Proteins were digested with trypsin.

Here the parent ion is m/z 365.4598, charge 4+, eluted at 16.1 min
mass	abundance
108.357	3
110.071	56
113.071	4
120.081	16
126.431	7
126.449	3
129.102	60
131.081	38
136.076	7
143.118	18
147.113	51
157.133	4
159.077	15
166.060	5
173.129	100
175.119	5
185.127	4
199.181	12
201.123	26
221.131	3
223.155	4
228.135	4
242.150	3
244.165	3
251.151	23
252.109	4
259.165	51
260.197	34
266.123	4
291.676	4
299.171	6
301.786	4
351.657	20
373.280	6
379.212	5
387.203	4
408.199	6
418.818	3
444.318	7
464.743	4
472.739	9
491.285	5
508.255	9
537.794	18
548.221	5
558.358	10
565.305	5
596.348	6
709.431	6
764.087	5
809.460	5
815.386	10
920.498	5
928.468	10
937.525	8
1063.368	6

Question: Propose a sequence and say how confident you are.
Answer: {"ASLLHQNHNAILK": 0.99}

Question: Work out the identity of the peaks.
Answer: 147.113 -> y1 | 260.197 -> y2 | 373.280 -> y3 | 444.318 -> y4 | 558.358 -> y5 | 809.460 -> y7 | 937.525 -> y8 | 537.794 -> y9++ | 159.077 -> b2 | 508.255 -> b9++ | 129.102 -> y1-H2O | 920.498 -> y8-NH3 | 131.081 -> a2 | 244.165 -> a3 | 299.171 -> internal NAI | 379.212 -> internal LHQ | 110.071 -> immonium H